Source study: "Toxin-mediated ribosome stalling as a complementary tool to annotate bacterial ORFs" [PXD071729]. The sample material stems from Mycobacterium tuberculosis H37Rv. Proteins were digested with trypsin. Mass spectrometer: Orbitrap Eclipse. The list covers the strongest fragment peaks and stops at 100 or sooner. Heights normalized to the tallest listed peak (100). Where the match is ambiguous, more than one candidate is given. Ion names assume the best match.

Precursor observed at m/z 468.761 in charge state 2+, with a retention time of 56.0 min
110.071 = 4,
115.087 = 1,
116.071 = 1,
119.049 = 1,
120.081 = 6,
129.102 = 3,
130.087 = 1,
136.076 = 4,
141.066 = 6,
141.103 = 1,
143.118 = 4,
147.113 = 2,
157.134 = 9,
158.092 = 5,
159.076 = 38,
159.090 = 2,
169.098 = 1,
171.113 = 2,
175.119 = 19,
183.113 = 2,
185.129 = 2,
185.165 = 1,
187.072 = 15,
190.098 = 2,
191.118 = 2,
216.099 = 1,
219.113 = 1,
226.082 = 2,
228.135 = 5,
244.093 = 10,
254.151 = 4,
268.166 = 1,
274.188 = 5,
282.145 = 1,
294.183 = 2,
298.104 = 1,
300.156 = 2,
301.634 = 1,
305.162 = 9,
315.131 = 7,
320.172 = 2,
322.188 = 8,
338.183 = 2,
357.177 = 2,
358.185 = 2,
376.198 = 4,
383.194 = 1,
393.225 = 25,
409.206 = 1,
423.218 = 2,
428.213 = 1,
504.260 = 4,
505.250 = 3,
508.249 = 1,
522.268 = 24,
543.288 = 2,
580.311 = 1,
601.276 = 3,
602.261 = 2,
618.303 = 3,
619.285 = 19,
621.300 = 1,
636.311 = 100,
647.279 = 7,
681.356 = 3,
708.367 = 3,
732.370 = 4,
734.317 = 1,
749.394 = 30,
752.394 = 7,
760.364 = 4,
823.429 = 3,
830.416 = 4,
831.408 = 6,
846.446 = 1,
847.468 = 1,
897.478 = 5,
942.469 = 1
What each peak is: 175.119 [y1], 338.183 [y2], 580.311 [y4], 681.356 [y5], 752.394 [y6], 823.429 [y7], 185.129 [b2], 158.092 [y1-NH3], 320.172 [y2-H2O], 282.145 [y4-NH3++], 157.134 [a2], 136.076 [imm Y]
Assignment: LAATELYR (prob. 0.90)
Mods: none; Theoretical neutral mass: 935.5076 Da; Explained intensity: 12%; Bond coverage: 6 of 7; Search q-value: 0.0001; Measured neutral mass: 935.507 Da; Order not shown by the fragments: E5-L6